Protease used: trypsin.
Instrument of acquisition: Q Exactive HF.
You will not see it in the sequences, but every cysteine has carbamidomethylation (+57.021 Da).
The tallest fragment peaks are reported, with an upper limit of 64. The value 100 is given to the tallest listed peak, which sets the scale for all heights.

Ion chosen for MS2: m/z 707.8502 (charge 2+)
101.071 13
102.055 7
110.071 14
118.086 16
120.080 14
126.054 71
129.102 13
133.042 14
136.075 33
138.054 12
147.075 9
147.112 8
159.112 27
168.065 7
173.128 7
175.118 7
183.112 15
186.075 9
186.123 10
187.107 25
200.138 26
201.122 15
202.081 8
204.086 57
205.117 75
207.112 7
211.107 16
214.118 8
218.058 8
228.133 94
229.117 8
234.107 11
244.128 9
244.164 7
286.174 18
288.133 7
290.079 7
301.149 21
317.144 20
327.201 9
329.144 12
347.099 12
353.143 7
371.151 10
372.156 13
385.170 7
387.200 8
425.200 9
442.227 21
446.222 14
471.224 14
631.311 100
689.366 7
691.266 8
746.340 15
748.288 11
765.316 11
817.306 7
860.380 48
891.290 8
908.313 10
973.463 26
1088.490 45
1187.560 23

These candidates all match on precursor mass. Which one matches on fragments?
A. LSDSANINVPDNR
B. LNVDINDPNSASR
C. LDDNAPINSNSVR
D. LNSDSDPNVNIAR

Answer: B

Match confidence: confident, 99%
What each peak is: 175.118 = y1; 200.138 = a2; 211.107 = b2-NH3; 228.133 = b2; 327.201 = b3; 329.144 = int(NVD); 425.200 = b4-NH3; 442.227 = b4; 631.311 = y6; 746.340 = y7; 860.380 = y8; 973.463 = y9; 1088.490 = y10; 1187.560 = y11